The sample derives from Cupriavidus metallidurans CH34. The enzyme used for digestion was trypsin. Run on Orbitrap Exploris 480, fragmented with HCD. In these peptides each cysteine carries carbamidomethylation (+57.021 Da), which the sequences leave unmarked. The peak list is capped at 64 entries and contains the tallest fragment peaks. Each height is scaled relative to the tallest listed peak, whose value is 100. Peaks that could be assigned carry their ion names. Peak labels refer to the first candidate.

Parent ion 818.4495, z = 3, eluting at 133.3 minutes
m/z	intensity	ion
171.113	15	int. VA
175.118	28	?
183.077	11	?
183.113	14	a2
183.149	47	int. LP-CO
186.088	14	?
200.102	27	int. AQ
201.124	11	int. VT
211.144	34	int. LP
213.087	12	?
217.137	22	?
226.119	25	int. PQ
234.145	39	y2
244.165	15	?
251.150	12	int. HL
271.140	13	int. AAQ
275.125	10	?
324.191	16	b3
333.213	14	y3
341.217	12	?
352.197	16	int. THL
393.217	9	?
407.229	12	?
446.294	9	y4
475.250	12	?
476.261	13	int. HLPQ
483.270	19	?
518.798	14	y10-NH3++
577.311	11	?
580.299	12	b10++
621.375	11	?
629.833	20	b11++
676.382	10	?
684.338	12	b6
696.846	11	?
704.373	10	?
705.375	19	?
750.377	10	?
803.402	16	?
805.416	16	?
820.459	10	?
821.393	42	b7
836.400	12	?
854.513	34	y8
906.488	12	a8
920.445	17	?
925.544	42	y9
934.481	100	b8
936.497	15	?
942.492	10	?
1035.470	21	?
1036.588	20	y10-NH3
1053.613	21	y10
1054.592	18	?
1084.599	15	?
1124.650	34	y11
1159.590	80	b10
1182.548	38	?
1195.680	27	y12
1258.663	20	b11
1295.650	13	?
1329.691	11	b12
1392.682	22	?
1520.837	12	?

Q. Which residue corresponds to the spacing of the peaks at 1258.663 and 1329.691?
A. The gap equals 71.028 and corresponds to alanine (A), which has a residue mass of 71.037.

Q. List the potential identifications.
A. [Gln->pyro-Glu]-QVLCVTHLPQVAAQAGTHLLVSK, confident

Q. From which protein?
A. DNA repair protein RecN (recN, Q1LPP2), residues 486 to 508.

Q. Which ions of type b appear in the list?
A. b3, b6, b7, b8, b10, b11 and b12.

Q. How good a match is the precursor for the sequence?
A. Against the calculated m/z of 818.4493, the error is +0.3 ppm.